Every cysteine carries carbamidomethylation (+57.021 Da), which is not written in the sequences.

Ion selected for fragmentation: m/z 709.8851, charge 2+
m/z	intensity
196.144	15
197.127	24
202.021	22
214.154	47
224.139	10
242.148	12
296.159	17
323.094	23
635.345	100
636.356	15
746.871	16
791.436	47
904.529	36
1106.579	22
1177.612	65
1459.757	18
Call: QIASDLGVPLYSR, probability 90%
Elemental formula: C63H103N17O20
Theoretical neutral mass: 1417.7565 Da
Matched intensity: 78%
Backbone bonds with an ion: 5 of 12
Stretches of unproven order: Q1-I2, S4-D5, G7-V8, P9-R13
Fragment annotation:
y5	635.345
y7	791.436
y8	904.529
y10	1106.579
y11	1177.612
b2	242.148
b2-H2O	224.139
b3-NH3	296.159
a2	214.154
internal VP	197.127

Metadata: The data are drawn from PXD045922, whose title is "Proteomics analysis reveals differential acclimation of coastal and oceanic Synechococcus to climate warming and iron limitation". Recorded for this sample: organism: Synechococcus sp; material: cells; medium: Aquil synthetic seawater. Protease for the digest: trypsin. Recorded on Q Exactive.